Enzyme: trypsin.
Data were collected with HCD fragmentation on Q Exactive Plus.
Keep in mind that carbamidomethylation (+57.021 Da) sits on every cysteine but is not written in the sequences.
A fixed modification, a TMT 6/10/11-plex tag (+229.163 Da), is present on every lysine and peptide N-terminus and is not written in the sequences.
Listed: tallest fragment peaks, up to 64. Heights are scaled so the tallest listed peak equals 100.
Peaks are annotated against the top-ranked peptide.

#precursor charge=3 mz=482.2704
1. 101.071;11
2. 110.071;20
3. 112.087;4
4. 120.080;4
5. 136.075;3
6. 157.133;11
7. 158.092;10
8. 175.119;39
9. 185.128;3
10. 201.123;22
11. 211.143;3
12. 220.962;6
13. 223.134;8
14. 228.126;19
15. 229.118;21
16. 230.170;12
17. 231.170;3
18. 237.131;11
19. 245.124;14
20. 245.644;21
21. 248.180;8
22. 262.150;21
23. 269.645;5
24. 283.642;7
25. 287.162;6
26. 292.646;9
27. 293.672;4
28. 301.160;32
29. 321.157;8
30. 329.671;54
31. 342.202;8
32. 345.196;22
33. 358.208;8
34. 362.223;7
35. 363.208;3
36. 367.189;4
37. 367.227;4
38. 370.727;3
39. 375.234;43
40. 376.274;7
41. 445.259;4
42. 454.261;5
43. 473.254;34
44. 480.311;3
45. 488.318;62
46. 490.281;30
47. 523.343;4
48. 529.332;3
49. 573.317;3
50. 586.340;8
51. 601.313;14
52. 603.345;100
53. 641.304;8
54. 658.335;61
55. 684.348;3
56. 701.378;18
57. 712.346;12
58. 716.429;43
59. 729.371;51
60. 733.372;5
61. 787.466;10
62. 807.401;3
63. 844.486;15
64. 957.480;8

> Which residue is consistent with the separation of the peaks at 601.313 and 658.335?
Delta = 57.022; match: glycine (G) (residue mass 57.021).

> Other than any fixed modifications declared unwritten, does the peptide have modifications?
No, there is none to report.

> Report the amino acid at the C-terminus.
It is arginine (R).

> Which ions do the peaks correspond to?
101.071 immonium Q
112.087 immonium R-NH3
157.133 int AI-CO
158.092 y1-NH3
175.119 y1
185.128 int AI
201.123 int LS
229.118 int ID
230.170 intact tag
245.124 y2-NH3
262.150 y2
342.202 int IDI
345.196 b1
358.208 y3-NH3
375.234 y3
445.259 a2
473.254 b2
488.318 y4
573.317 a3
601.313 b3
603.345 y5
641.304 b4-NH3
658.335 b4
701.378 a5
712.346 b5-NH3
716.429 y6
729.371 b5
787.466 y7
844.486 y8
957.480 b7

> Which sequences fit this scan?
* DQQGAIDILSR 99%

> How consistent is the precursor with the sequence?
The theoretical m/z is 482.2701, which gives an error of +0.6 ppm.

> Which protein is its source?
Protein translocase subunit SecD (secD, A0A6P1ZJF9), residues 194 to 204.

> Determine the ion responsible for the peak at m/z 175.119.
At m/z 175.119: y1, corresponding to the last residue (R), charge 1+.

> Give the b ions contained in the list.
b1, b2, b3, b4, b5 and b7.